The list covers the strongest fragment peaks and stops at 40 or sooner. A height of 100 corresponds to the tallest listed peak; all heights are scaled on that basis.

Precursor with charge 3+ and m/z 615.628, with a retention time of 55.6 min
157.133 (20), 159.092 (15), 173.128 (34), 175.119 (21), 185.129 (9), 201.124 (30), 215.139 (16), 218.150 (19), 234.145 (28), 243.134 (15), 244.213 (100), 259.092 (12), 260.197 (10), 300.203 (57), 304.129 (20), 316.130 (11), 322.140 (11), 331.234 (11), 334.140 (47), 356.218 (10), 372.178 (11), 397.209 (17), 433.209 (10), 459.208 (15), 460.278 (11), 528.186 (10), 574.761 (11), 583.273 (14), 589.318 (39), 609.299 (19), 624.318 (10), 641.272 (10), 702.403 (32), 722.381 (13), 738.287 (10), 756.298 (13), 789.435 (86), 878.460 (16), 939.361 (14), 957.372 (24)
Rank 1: ENHM(ox)LDSNVSIEELAK
Confidence: 99%
Share of listed intensity explained: 38% | Cleavages seen: 10 of 15 | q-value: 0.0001 | From protein: Vesicle-fusing ATPase (EHI_004640, C4LYS4)
Fragment ions:
y2-17	201.12
y2	218.15
y3	331.23
IEE internal	372.18
SIEE internal	459.21
y4	460.28
b4	528.19
y5	589.32
b5	641.27
y6	702.40
b6-18	738.29
b6	756.30
y7	789.44
b8-18	939.36
b8	957.37

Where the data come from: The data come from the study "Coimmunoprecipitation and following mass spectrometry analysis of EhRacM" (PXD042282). Material from Entamoeba histolytica HM-1:IMSS was analysed. Experimental condition: strain: HM-1:IMSS; material: trophozoites; genotype: empty vector (pEhEx-HA mock); treatment: DSP crosslinking; medium: BIS medium; extract: anti-HA co-immunoprecipitation eluate. Protease: trypsin. The instrument in this experiment was Orbitrap Fusion Lumos.